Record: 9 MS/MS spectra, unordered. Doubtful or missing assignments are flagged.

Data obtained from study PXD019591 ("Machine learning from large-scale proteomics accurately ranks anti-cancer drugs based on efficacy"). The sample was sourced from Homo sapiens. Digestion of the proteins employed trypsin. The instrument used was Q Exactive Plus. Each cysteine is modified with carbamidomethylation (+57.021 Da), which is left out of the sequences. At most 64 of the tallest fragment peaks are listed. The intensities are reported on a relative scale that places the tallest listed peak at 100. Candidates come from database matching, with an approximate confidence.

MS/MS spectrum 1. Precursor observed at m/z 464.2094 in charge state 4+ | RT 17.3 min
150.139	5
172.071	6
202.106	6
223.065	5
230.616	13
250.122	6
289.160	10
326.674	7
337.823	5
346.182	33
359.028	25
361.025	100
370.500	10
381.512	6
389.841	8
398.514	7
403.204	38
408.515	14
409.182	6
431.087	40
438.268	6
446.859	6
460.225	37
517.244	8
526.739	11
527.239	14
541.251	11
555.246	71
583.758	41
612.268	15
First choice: MGRPTHSGGGGGGGGGGGGGGGGR (good, 90%)
Annotated peaks: 289.160 y3 | 346.182 y4 | 403.204 y5 | 202.106 y5(2+) | 460.225 y6 | 230.616 y6(2+) | 517.244 y7 | 526.739 b12(2+) | 555.246 b13(2+) | 370.500 b13(3+) | 583.758 b14(2+) | 612.268 b15(2+) | 408.515 b15(3+) | 172.071 int. GGG | 527.239 b12(2+) isotope

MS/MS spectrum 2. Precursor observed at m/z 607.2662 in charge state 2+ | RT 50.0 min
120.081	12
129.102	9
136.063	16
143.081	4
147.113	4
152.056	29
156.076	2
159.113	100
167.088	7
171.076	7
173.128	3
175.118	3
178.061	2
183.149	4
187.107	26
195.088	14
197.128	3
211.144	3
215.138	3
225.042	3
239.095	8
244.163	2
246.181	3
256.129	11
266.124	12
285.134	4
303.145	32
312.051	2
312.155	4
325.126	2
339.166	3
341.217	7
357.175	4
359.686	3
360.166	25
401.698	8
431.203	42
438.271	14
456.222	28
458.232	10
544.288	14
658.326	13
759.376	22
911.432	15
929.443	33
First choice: SVS(+79.97)TTNIAGHF (good, 95%)
Annotated peaks: 303.145 y2 | 360.166 y3 | 431.203 y4 | 544.288 y5 | 658.326 y6 | 759.376 y7 | 187.107 b2 | 285.134 y2-18 | 929.443 y9-98 | 256.129 b3-98 | 357.175 b4-98 | 159.113 a2 | 195.088 int. GH | 266.124 int. AGH | 120.081 immonium F

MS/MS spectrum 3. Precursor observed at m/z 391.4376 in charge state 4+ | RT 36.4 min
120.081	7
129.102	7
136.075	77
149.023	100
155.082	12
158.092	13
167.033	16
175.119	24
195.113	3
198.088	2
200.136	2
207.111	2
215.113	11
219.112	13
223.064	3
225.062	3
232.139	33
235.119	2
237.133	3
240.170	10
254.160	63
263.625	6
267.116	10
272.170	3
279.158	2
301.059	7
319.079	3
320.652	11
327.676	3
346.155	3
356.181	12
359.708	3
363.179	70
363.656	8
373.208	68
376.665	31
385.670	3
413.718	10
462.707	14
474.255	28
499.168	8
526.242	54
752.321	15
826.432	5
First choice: RPHT(+79.97)PTPGIYMGR (good, 90%); else RPHTPT(+79.97)PGIYMGR (speculative, 10%)
Annotated peaks, taking the likeliest candidate: 175.119 y1 | 232.139 y2 | 363.179 y3 | 526.242 y4 | 263.625 y4(2+) | 254.160 b2 | 385.670 b6(2+) | 462.707 b8(2+) | 158.092 y1-17 | 215.113 y2-17 | 346.155 y3-17 | 237.133 b2-17 | 373.208 b3-18 | 474.255 b4-98 | 752.321 b6-18 | 376.665 b6-18(2+) | 826.432 b8-98 | 413.718 b8-98(2+) | 155.082 int. PG | 235.119 int. PH | 319.079 int. HT(+79.97) | 136.075 immonium Y

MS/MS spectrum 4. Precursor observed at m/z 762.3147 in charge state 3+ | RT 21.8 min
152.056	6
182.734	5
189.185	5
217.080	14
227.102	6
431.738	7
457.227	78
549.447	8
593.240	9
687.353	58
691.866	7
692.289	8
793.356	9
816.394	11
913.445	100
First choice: SESGEKNEGS(+79.97)ESAPEGQAQQR (speculative, 25%); else SES(+79.97)GEKNEGSESAPEGQAQQR (speculative, 20%); else SESGEKNEGSES(+79.97)APEGQAQQR (speculative, 15%)
Annotated peaks, taking the likeliest candidate: 687.353 y6 | 816.394 y7 | 913.445 y8 | 457.227 y8(2+) | 217.080 b2 | 227.102 int. PE

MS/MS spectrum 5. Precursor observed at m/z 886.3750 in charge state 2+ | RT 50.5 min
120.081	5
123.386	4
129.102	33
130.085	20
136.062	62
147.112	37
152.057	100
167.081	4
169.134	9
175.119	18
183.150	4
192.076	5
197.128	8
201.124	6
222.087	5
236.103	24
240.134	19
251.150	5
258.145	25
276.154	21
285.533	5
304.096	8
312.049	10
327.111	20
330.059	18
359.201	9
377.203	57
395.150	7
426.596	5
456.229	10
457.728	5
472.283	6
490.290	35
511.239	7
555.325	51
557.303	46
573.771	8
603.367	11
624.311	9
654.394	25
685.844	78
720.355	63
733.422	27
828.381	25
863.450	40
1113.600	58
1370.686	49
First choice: M(+15.99)SS(+79.97)PCHIEMILTEK (good, 95%)
Annotated peaks: 147.112 y1 | 276.154 y2 | 377.203 y3 | 490.290 y4 | 603.367 y5 | 863.450 y7 | 1113.600 y9 | 557.303 y9(2+) | 1370.686 y11 | 685.844 y11(2+) | 129.102 y1-18 | 130.085 y1-17 | 258.145 y2-18 | 472.283 y4-18 | 720.355 y12-98(2+) | 304.096 b3-98 | 251.150 int. HI | 395.150 int. PCH

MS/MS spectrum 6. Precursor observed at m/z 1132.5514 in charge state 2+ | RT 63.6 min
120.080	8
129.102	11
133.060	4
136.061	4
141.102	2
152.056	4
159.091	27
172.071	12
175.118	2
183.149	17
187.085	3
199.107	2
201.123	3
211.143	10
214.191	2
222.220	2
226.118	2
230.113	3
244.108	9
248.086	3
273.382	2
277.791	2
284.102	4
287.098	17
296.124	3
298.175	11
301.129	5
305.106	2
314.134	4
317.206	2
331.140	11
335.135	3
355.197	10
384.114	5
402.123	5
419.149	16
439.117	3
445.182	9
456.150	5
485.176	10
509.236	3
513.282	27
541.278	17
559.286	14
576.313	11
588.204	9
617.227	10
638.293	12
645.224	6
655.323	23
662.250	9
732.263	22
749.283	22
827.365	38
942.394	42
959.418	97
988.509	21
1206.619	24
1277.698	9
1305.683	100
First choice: KIGYNPDTVAFVPISGWNGDN (firm, 99%)
Annotated peaks: 133.060 y1 | 248.086 y2 | 305.106 y3 | 419.149 y4 | 662.250 y6 | 749.283 y7 | 959.418 y9 | 576.313 b5 | 988.509 b9 | 1206.619 b11 | 1305.683 b12 | 287.098 y3-18 | 402.123 y4-17 | 588.204 y5-17 | 645.224 y6-17 | 732.263 y7-17 | 942.394 y9-17 | 559.286 b5-17 | 214.191 a2 | 172.071 int. NG | 183.149 int. PI-28 | 201.123 int. TV | 211.143 int. PI | 244.108 int. GW | 296.124 int. PDT-18 | 298.175 int. PIS | 301.129 int. WN | 314.134 int. PDT | 331.140 int. SGW | 335.135 int. GYN | 355.197 int. PISG | 445.182 int. SGWN | 541.278 int. PISGW | 120.080 immonium F | 159.091 immonium W

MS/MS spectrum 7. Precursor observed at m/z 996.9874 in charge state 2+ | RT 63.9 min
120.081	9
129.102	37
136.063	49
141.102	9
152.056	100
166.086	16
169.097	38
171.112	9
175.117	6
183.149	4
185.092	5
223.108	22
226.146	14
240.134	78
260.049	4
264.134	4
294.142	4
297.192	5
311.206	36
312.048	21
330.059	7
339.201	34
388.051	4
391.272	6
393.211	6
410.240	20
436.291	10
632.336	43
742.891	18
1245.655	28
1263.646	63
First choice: KPPLPSSAS(+79.97)ESSLPAAVAGF (speculative, 20%); else KPPLPSS(+79.97)ASESSLPAAVAGF (speculative, 20%); else KPPLPS(+79.97)SASESSLPAAVAGF (speculative, 15%); else KPPLPSSASES(+79.97)SLPAAVAGF (speculative, 15%)
Annotated peaks, taking the likeliest candidate: 166.086 y1 | 223.108 y2 | 294.142 y3 | 393.211 y4 | 632.336 y7 | 436.291 b4 | 1263.646 b13-98 | 240.134 int. PAA | 339.201 int. PAAV | 410.240 int. PAAVA | 120.081 immonium F

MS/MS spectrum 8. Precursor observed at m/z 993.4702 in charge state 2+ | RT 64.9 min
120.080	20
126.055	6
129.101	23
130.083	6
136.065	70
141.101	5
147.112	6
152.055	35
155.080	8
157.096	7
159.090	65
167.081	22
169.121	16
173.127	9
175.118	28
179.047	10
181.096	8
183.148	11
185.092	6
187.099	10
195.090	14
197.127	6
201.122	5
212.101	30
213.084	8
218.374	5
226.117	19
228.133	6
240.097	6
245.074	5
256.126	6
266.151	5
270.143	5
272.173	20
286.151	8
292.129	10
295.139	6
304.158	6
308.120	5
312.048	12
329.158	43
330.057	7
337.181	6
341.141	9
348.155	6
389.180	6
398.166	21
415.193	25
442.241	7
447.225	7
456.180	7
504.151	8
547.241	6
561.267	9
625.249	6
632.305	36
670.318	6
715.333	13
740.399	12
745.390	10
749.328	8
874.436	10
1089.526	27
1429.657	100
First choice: (+43.01)-VWLDPNETNEIANANSR (good, 85%)
Annotated peaks: 175.118 y1 | 447.225 y4 | 561.267 y5 | 632.305 y6 | 745.390 y7 | 874.436 y8 | 1089.526 y10 | 1429.657 y13 | 715.333 y13(2+) | 329.158 b2 | 442.241 b3 | 341.141 int. PNE | 415.193 int. WLD | 159.090 immonium W

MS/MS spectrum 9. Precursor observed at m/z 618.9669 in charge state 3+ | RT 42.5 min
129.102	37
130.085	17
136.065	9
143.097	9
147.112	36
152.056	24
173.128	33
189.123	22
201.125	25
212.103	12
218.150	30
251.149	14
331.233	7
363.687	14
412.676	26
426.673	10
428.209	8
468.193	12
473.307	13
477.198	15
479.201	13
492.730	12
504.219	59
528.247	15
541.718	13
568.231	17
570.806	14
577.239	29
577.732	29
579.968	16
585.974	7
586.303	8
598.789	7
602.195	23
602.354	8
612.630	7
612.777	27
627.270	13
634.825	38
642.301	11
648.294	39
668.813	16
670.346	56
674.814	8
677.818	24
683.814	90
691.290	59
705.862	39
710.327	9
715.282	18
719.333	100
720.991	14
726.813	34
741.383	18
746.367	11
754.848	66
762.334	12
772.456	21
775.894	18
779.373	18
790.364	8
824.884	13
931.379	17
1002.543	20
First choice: GSQHS(+79.97)PTRPPVAAAAASLG (good, 85%); else GS(+79.97)QHSPTRPPVAAAAASLG (speculative, 15%)
Annotated peaks, taking the likeliest candidate: 189.123 y2 | 931.379 b8 | 612.777 b11(2+) | 648.294 b12(2+) | 683.814 b13(2+) | 719.333 b14(2+) | 754.848 b15(2+) | 790.364 b16(2+) | 479.201 b5-98 | 634.825 b13-98(2+) | 674.814 b13-18(2+) | 670.346 b14-98(2+) | 710.327 b14-18(2+) | 705.862 b15-98(2+) | 741.383 b16-98(2+) | 824.884 b17-18(2+) | 586.303 prec-98(3+)